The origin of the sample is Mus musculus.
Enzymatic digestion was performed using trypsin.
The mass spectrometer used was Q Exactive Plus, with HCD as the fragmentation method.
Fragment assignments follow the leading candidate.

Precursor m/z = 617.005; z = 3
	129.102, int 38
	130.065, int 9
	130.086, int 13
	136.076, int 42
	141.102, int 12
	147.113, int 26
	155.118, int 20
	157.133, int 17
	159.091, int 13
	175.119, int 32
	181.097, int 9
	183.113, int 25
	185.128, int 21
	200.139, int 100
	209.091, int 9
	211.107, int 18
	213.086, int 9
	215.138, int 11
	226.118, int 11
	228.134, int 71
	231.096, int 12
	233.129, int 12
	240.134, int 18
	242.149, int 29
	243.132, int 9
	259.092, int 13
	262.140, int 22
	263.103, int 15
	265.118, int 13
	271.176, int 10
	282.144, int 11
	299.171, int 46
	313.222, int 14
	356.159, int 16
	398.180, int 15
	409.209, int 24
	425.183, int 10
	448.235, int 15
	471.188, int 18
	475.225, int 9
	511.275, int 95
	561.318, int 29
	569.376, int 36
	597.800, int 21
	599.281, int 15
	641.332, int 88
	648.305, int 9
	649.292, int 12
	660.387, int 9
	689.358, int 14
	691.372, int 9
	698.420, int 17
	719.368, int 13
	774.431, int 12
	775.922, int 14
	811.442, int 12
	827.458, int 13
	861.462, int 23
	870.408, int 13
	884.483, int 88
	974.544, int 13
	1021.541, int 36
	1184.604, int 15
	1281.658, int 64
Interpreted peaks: 175.119 is y_1, 569.376 is y_5, 698.420 is y_6, 827.458 is y_7, 884.483 is y_8, 1021.541 is y_9, 511.275 is y_9^2, 1184.604 is y_10, 1281.658 is y_11, 641.332 is y_11^2, 775.922 is y_14^2, 811.442 is y_15^2, 228.134 is b_2, 299.171 is b_3, 211.107 is b_2-NH3, 282.144 is b_3-NH3, 200.139 is a_2, 271.176 is a_3, 157.133 is LA-CO internal, 185.128 is LA internal, 231.096 is EE-CO internal, 242.149 is ALG internal, 259.092 is EE internal, 398.180 is PYH internal, 136.076 is immonium Y
Match: NLALGVPYHGEEPLALR (0.99)
Mods: none
Backbone bonds with an ion: 10 of 16
Order taken from the database: N1-L2, L4-V6, P13-L16